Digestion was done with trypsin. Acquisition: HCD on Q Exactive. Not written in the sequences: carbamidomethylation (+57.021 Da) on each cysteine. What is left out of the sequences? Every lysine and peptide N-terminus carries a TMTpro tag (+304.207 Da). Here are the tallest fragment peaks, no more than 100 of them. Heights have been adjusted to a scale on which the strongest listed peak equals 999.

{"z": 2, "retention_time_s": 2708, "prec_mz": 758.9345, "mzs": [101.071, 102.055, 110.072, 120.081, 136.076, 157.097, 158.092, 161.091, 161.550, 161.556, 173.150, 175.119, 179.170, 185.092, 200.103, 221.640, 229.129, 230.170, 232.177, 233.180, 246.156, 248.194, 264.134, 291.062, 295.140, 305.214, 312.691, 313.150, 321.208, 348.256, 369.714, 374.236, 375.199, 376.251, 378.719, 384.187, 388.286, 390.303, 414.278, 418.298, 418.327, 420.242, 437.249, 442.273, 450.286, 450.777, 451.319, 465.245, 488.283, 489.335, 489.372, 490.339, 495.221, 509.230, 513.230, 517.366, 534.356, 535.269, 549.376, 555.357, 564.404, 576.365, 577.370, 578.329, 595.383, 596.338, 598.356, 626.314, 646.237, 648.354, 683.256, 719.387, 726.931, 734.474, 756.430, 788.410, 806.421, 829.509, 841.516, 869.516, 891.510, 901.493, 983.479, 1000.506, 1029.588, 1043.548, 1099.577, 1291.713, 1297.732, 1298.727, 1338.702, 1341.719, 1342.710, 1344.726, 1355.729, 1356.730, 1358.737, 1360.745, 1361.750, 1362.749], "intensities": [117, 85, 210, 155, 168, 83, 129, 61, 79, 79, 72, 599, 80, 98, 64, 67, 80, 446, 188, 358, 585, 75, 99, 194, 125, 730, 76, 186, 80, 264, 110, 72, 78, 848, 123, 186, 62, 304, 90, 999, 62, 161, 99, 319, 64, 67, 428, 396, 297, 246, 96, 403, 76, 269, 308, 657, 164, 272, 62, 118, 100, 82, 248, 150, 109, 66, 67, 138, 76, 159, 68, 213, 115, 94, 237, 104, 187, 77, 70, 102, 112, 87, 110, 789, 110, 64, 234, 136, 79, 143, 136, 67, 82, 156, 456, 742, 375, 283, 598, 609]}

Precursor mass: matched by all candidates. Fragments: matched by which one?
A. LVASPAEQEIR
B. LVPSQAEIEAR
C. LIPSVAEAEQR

LVPSQAEIEAR, choice B.

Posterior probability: 0.99
Assigned peaks: {"101.07": "Q immonium", "102.06": "E immonium", "158.09": "y1-17", "175.12": "y1", "229.13": "y2-17", "246.16": "y2", "295.14": "internal PSQ-18", "305.21": "tag ion", "313.15": "internal PSQ", "375.20": "y3", "384.19": "internal PSQA", "390.30": "a1", "418.30": "b1", "488.28": "y4", "489.37": "a2", "513.23": "internal PSQAE", "517.37": "b2", "626.31": "internal PSQAEI", "829.51": "b5", "983.48": "y9-17", "1000.51": "y9", "1029.59": "b7", "1099.58": "y10"}